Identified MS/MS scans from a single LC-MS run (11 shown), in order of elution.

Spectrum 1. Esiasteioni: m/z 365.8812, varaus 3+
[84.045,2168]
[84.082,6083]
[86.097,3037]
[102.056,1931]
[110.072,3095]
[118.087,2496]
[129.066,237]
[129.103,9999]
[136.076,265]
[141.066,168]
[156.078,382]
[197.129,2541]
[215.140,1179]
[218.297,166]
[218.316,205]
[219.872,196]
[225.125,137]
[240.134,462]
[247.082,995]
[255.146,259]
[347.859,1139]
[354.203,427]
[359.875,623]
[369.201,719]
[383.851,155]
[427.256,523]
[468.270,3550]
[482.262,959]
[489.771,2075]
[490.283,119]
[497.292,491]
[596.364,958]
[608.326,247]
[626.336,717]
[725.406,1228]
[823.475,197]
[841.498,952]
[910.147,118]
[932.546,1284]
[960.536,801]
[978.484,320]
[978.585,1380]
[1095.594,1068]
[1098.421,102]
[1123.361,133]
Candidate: ELKEKGRHV
Estimated probability: 0.99
Mods: none
Formula: C47H82N16O14
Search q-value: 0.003
Explained peaks:
| m/z | ion |
|---|---|
| 84.082 | immonium K-17 |
| 468.270 | y4 |
| 110.072 | immonium H |
| 86.097 | immonium L/I |
| 118.087 | y1 |
| 84.045 | immonium E-18 |
| 102.056 | a1 |
| 725.406 | y6 |
| 215.140 | a2 |
| 482.262 | b4-18 |
| 596.364 | y5 |
| 841.498 | b7 |
| 960.536 | b8-18 |
| 359.875 | prec-18(3+) |
| 427.256 | y7(2+) |
| 354.203 | b3-17 |
| 255.146 | y2 |
| 823.475 | b7-18 |
| 225.125 | b2-18 |

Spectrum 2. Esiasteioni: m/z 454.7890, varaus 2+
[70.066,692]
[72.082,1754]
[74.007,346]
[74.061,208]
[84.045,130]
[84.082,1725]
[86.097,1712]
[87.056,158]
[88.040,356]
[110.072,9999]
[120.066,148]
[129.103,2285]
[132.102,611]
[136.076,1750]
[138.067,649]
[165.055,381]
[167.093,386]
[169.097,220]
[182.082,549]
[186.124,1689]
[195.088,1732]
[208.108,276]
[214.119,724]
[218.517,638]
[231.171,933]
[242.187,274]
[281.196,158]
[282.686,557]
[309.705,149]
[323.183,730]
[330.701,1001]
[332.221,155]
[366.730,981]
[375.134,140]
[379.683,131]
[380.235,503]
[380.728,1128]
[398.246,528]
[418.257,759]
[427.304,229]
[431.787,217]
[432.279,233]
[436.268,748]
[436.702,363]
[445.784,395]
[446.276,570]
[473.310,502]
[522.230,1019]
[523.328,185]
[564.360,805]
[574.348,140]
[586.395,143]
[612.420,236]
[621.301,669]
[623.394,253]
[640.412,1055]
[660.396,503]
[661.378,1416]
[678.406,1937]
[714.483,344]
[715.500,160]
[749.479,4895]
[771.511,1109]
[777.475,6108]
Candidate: HGKIKNVI
Estimated probability: 0.99
Mods: none
Formula: C41H73N13O10
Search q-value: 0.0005
Explained peaks:
| m/z | ion |
|---|---|
| 110.072 | immonium H |
| 777.475 | b7 |
| 749.479 | a7 |
| 678.406 | b6 |
| 72.082 | immonium V |
| 195.088 | b2 |
| 84.082 | immonium K-17 |
| 86.097 | immonium L/I |
| 186.124 | internal-GK |
| 661.378 | b6-17 |
| 380.728 | b7-17(2+) |
| 771.511 | y7 |
| 330.701 | b6-18(2+) |
| 231.171 | y2 |
| 564.360 | b5 |
| 418.257 | b4-18 |
| 436.268 | b4 |
| 323.183 | b3 |
| 214.119 | internal-NV |
| 132.102 | y1 |
| 446.276 | prec-17(2+) |
| 282.686 | b5(2+) |
| 380.235 | b7-18(2+) |
| 660.396 | b6-18 |
| 473.310 | y4 |
| 445.784 | prec-18(2+) |
| 167.093 | a2 |
| 714.483 | y6 |
| 242.187 | internal-KI |
| 427.304 | internal-GKIK |
| 87.056 | immonium N |
| 586.395 | y5 |

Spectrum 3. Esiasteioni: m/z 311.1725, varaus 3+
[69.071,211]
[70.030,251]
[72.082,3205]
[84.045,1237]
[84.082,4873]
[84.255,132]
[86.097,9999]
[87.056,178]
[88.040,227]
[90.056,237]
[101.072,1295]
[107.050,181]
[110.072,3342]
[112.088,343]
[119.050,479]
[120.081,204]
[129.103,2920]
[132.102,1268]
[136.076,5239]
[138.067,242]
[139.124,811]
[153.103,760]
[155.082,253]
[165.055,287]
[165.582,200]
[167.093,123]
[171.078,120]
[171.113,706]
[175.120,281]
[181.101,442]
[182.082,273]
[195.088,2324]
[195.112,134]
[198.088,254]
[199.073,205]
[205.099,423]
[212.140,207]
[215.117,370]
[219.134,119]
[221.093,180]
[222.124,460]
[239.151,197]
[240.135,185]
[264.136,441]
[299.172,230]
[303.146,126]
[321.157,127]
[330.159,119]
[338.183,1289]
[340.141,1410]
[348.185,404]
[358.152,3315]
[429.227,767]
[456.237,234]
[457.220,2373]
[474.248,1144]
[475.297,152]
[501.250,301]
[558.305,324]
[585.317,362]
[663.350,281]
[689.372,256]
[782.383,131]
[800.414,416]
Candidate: HGYVKQSL
Estimated probability: 0.99
Mods: none
Formula: C42H66N12O12
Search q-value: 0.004
Explained peaks:
| m/z | ion |
|---|---|
| 86.097 | immonium L/I |
| 136.076 | immonium Y |
| 84.082 | immonium K-17 |
| 110.072 | immonium H |
| 358.152 | b3 |
| 72.082 | immonium V |
| 457.220 | b4 |
| 195.088 | b2 |
| 340.141 | b3-18 |
| 101.072 | immonium Q |
| 132.102 | y1 |
| 84.045 | immonium Q-17 |
| 429.227 | a4 |
| 800.414 | b7 |
| 348.185 | b6-18(2+) |
| 585.317 | b5 |
| 221.093 | internal-GY |
| 167.093 | a2 |
| 330.159 | a3 |
| 219.134 | y2 |

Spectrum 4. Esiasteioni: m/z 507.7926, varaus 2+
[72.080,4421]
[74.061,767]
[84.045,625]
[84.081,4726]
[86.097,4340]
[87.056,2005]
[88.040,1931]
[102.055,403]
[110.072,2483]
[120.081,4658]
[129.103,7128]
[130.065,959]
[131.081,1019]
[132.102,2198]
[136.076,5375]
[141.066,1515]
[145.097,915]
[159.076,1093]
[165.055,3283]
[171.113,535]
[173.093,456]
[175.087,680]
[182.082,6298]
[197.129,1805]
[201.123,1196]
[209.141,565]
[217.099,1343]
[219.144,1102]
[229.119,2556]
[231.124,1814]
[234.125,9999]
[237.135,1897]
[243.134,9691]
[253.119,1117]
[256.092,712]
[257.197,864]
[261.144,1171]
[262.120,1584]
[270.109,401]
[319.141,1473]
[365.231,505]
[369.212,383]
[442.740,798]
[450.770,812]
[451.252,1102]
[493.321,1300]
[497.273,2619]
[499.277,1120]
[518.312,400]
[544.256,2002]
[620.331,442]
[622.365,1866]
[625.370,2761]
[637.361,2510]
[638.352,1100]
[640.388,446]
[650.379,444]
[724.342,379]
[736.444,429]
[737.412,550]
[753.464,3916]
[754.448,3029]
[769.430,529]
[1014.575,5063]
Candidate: NFKKHVEL
Estimated probability: 0.99
Mods: none
Formula: C47H75N13O12
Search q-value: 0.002
Explained peaks:
| m/z | ion |
|---|---|
| 234.125 | a2 |
| 243.134 | y2-18 |
| 1014.575 | prec |
| 84.081 | immonium K-17 |
| 120.081 | immonium F |
| 72.080 | immonium V |
| 86.097 | immonium L/I |
| 753.464 | y6 |
| 625.370 | y5 |
| 497.273 | y4 |
| 229.119 | internal-VE |
| 637.361 | b5-18 |
| 110.072 | immonium H |
| 132.102 | y1 |
| 87.056 | a1 |
| 237.135 | internal-HV |
| 262.120 | b2 |
| 201.123 | internal-VE-28 |
| 261.144 | y2 |
| 499.277 | prec-17(2+) |
| 257.197 | internal-KK |
| 450.770 | y7(2+) |
| 84.045 | immonium E-18 |
| 209.141 | internal-HV-28 |
| 737.412 | b6-17 |
| 365.231 | internal-KHV |
| 736.444 | y6-17 |
| 102.055 | immonium E |
| 518.312 | b4 |
| 369.212 | b6-17(2+) |

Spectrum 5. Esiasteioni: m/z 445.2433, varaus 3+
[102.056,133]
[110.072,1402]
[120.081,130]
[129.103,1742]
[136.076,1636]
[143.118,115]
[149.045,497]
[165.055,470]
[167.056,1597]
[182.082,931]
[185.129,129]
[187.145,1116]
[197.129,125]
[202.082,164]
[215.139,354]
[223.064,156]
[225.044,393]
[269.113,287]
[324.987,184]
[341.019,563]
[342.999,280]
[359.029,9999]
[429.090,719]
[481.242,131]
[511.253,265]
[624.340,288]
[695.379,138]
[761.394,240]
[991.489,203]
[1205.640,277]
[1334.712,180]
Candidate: KTLTEHLKNSY
Estimated probability: 0.99
Mods: none
Formula: C59H96N16O19
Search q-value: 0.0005
Explained peaks:
| m/z | ion |
|---|---|
| 136.076 | immonium Y |
| 110.072 | immonium H |
| 182.082 | y1 |
| 624.340 | y5 |
| 269.113 | y2 |
| 1205.640 | y10 |
| 511.253 | y4 |
| 761.394 | y6 |
| 991.489 | y8 |
| 102.056 | immonium E |
| 481.242 | internal-LTEH |

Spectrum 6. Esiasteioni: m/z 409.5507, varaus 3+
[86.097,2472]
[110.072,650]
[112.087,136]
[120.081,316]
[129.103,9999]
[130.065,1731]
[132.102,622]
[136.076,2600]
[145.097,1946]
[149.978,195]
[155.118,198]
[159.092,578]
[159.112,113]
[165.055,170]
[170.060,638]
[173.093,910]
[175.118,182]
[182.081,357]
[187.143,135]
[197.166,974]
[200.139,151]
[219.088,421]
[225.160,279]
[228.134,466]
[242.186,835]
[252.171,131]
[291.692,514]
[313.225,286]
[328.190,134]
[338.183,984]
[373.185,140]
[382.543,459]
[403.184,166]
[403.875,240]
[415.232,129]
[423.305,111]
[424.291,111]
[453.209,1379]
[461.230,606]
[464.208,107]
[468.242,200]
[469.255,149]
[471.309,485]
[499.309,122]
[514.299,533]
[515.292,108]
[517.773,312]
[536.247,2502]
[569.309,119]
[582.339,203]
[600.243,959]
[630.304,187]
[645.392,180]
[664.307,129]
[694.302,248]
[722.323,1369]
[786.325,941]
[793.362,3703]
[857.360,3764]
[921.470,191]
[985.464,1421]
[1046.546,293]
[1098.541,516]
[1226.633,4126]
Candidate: KIKAWM[+15.9949]DRY
Estimated probability: 0.99
Mods: oxidation on M6
Formula: C56H87N15O14S
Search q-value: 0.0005
Explained peaks:
| m/z | ion |
|---|---|
| 1226.633 | prec |
| 857.360 | y6 |
| 793.362 | y6-64 |
| 136.076 | immonium Y |
| 536.247 | y4-64 |
| 86.097 | immonium L/I |
| 985.464 | y7 |
| 453.209 | y3 |
| 722.323 | y5-64 |
| 338.183 | y2 |
| 600.243 | y4 |
| 786.325 | y5 |
| 242.186 | b2 |
| 159.092 | immonium W |
| 1098.541 | y8 |
| 182.081 | y1 |
| 313.225 | internal-IKA |
| 225.160 | b2-17 |
| 403.875 | prec-17(3+) |
| 112.087 | immonium R-17 |
| 424.291 | b4-17 |
| 423.305 | b4-18 |

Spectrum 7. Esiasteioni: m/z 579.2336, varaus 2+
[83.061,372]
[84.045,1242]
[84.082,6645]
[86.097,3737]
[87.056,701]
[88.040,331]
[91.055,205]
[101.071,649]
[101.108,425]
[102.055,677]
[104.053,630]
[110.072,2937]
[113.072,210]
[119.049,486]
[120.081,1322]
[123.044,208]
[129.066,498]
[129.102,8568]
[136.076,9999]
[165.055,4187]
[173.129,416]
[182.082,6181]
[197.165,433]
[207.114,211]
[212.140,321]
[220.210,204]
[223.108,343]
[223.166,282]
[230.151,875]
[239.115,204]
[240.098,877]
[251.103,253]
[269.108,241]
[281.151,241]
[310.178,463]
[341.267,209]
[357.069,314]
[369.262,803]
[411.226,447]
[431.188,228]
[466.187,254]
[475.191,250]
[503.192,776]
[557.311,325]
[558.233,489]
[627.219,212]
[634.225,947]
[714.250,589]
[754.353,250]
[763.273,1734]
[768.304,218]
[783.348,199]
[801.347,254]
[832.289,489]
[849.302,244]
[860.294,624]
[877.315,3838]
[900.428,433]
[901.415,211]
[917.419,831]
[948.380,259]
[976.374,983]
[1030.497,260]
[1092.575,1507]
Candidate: YSDHMENVY
Estimated probability: 0.99
Mods: none
Formula: C50H68N12O18S
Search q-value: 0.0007
Explained peaks:
| m/z | ion |
|---|---|
| 136.076 | immonium Y |
| 182.082 | y1 |
| 877.315 | b7 |
| 110.072 | immonium H |
| 763.273 | b6 |
| 84.045 | immonium E-18 |
| 976.374 | b8 |
| 634.225 | b5 |
| 503.192 | b4 |
| 87.056 | immonium N |
| 102.055 | immonium E |
| 104.053 | immonium M |
| 860.294 | b7-17 |
| 223.108 | a2 |
| 88.040 | immonium D |
| 251.103 | b2 |
| 475.191 | a4 |
| 281.151 | y2 |

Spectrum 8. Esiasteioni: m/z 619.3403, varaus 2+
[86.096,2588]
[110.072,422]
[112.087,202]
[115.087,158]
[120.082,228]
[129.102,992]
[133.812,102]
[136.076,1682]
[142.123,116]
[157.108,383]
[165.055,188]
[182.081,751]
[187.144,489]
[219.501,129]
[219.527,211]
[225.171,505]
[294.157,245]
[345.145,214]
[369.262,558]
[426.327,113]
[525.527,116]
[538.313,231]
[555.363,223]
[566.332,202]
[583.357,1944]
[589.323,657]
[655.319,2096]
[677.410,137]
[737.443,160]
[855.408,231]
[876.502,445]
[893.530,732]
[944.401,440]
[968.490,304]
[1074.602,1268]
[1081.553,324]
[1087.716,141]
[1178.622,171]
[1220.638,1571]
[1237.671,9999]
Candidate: RIIAEPGRYY
Estimated probability: 0.99
Mods: none
Formula: C57H88N16O15
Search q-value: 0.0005
Explained peaks:
| m/z | ion |
|---|---|
| 1237.671 | prec |
| 86.096 | immonium L/I |
| 655.319 | y5 |
| 583.357 | b5 |
| 136.076 | immonium Y |
| 182.081 | y1 |
| 893.530 | b8 |
| 876.502 | b8-17 |
| 968.490 | y8 |
| 855.408 | y7 |
| 555.363 | a5 |
| 345.145 | y2 |
| 566.332 | b5-17 |
| 112.087 | immonium R-17 |

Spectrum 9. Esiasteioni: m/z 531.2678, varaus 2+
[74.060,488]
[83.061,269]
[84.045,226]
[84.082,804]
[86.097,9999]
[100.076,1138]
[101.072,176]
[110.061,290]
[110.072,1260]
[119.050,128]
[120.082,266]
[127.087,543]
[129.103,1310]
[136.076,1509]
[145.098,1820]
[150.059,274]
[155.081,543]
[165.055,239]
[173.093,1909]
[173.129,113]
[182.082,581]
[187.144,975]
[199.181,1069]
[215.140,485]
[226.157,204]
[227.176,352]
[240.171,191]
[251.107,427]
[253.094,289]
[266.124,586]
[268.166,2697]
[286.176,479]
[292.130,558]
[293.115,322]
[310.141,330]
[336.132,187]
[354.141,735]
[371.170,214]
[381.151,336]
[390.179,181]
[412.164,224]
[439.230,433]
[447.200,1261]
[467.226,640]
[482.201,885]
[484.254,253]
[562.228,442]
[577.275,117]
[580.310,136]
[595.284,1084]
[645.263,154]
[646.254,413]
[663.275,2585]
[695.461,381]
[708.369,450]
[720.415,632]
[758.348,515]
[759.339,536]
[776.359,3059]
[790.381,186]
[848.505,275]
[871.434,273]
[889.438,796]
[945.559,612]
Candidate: ATILTDHQY
Estimated probability: 0.99
Mods: none
Formula: C47H72N12O16
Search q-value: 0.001
Explained peaks:
| m/z | ion |
|---|---|
| 86.097 | immonium L/I |
| 776.359 | y6 |
| 268.166 | b3-18 |
| 663.275 | y5 |
| 173.093 | b2 |
| 145.098 | a2 |
| 136.076 | immonium Y |
| 447.200 | y3 |
| 110.072 | immonium H |
| 199.181 | internal-IL-28 |
| 187.144 | internal-TI-28 |
| 482.201 | internal-TDHQ |
| 889.438 | y7 |
| 354.141 | internal-TDH |
| 467.226 | internal-LTDH |
| 266.124 | internal-HQ |
| 182.082 | y1 |
| 292.130 | y2-18 |
| 155.081 | b2-18 |
| 759.339 | y6-17 |
| 758.348 | y6-18 |
| 74.060 | immonium T |
| 215.140 | internal-TI |
| 286.176 | b3 |
| 562.228 | y4 |
| 646.254 | y5-17 |
| 227.176 | internal-IL |
| 381.151 | internal-DHQ |
| 310.141 | y2 |
| 293.115 | y2-17 |
| 253.094 | internal-DH |
| 871.434 | y7-18 |
| 84.045 | immonium Q-17 |
| 336.132 | internal-TDH-18 |
| 101.072 | immonium Q |
| 645.263 | y5-18 |

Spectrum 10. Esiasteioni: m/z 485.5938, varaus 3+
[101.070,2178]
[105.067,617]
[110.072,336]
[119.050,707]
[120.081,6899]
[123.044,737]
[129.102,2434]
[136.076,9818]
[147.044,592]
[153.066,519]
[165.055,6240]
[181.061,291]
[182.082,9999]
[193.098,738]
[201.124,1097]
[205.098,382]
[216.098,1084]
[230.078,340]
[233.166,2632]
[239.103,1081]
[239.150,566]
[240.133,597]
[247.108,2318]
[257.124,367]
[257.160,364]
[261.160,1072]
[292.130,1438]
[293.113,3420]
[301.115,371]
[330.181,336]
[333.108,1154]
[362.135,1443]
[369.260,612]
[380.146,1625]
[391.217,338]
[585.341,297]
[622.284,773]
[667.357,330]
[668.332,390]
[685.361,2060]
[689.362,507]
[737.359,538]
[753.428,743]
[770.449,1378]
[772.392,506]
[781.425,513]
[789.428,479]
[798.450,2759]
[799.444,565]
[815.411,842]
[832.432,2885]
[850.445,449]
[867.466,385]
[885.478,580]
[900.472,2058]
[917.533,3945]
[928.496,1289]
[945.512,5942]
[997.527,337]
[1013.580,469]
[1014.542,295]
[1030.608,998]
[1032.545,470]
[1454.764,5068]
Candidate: KQKANDIFISQY
Estimated probability: 0.90
Mods: none
Formula: C66H103N17O20
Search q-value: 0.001
Explained peaks:
| m/z | ion |
|---|---|
| 182.082 | y1 |
| 136.076 | immonium Y |
| 120.081 | immonium F |
| 945.512 | b8 |
| 1454.764 | prec |
| 293.113 | y2-17 |
| 798.450 | b7 |
| 233.166 | internal-IF-28 |
| 101.070 | immonium Q |
| 685.361 | b6 |
| 380.146 | y3-17 |
| 292.130 | y2-18 |
| 770.449 | a7 |
| 928.496 | b8-17 |
| 201.124 | internal-IS |
| 216.098 | internal-SQ |
| 261.160 | internal-IF |
| 240.133 | b2-17 |
| 239.150 | b2-18 |
| 781.425 | b7-17 |
| 668.332 | b6-17 |
| 301.115 | internal-AND |
| 257.160 | b2 |
| 230.078 | internal-ND |
| 391.217 | b7-17(2+) |
| 667.357 | b6-18 |

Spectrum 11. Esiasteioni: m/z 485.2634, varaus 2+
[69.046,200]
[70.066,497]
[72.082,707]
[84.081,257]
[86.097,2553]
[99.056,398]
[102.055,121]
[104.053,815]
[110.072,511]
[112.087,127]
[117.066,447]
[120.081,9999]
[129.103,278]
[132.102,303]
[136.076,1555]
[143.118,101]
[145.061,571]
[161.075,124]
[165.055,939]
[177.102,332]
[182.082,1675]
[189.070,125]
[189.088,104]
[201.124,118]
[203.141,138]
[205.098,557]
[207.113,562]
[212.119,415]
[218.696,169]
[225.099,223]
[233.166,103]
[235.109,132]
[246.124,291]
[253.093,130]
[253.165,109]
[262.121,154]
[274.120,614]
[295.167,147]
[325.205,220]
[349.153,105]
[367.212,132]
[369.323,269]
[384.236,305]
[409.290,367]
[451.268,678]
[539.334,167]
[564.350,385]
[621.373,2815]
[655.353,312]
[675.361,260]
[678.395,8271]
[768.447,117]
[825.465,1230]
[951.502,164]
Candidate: GSFGGIRLY
Estimated probability: 0.99
Mods: none
Formula: C45H68N12O12
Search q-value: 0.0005
Explained peaks:
| m/z | ion |
|---|---|
| 120.081 | immonium F |
| 678.395 | y6 |
| 621.373 | y5 |
| 86.097 | immonium L/I |
| 182.082 | y1 |
| 136.076 | immonium Y |
| 825.465 | y7 |
| 451.268 | y3 |
| 274.120 | b3-18 |
| 145.061 | b2 |
| 207.113 | internal-SF-28 |
| 205.098 | internal-FG |
| 117.066 | a2 |
| 564.350 | y4 |
| 177.102 | internal-FG-28 |
| 384.236 | internal-GGIR |
| 675.361 | b7 |
| 262.121 | internal-FGG |
| 295.167 | y2 |
| 235.109 | internal-SF |
| 112.087 | immonium R-17 |
| 349.153 | b4 |

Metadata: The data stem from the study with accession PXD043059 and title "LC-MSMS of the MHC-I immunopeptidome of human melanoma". The analysed material came from Homo sapiens. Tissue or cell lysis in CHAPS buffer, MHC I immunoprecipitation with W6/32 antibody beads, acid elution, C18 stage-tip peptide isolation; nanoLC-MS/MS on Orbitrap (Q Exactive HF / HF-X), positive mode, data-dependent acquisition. Conditions of this sample: extract: MHC class I immunoprecipitated peptides. No protease step here; the peptides were measured undigested.